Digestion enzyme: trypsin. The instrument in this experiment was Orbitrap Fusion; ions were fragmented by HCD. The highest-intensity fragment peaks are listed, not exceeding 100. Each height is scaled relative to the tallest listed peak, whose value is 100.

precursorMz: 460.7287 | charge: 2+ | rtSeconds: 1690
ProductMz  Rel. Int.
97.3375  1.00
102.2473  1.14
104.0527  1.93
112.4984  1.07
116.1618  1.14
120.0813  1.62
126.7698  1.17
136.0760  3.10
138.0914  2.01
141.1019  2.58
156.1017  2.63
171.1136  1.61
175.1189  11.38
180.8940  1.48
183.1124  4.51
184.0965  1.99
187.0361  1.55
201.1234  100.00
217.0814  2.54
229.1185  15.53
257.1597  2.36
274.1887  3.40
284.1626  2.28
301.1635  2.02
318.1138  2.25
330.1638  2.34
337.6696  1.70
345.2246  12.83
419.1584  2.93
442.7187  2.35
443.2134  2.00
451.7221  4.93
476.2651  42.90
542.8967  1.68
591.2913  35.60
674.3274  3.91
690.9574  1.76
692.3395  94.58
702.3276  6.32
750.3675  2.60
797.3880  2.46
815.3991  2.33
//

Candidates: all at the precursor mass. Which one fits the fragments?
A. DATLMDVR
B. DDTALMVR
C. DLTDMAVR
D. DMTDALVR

C, i.e. DLTDMAVR.

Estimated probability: 0.99
Fragment ions: 201.12 -> a2, 692.34 -> y6, 476.27 -> y4, 591.29 -> y5, 229.12 -> b2, 345.22 -> y3, 175.12 -> y1, 451.72 -> parent-H2O++, 674.33 -> y6-H2O, 274.19 -> y2, 419.16 -> internal TDMA, 217.08 -> internal TD, 257.16 -> y2-NH3, 330.16 -> b3, 318.11 -> internal DMA, 104.05 -> immonium M, 337.67 -> y6-H2O++, 171.11 -> internal AV